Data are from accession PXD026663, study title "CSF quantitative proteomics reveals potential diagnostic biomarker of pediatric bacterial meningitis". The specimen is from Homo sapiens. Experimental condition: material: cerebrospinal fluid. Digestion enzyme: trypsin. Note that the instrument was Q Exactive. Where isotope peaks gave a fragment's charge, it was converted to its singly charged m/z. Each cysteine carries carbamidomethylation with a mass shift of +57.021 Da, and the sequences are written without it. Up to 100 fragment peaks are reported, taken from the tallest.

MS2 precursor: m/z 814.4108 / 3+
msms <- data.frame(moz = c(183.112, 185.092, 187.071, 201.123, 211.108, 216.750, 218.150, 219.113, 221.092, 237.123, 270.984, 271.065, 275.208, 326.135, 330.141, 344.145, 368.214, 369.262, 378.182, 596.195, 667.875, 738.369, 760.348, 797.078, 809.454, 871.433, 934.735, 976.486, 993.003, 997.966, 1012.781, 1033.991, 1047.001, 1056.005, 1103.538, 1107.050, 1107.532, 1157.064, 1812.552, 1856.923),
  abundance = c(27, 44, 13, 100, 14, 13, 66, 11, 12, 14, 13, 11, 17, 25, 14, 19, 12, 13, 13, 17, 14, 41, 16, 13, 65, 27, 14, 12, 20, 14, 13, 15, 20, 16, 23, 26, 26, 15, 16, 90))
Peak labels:
a2+ 201.123
b2-H2O+ 211.108
y2+ 218.150
b3-H2O+ 326.135
b3+ 344.145
y11++ 667.875
y14++ 871.433
y16++ 993.003
b16-NH3++ 997.966
b17-H2O++ 1047.001
b17++ 1056.005
b18-H2O++ 1103.538
y18++ 1107.050
y15+ 1856.923
Best match: EVDLKDYEDQQKQLEQVIAK + a sodium ion in place of a proton (+21.982 Da) (site open), 40%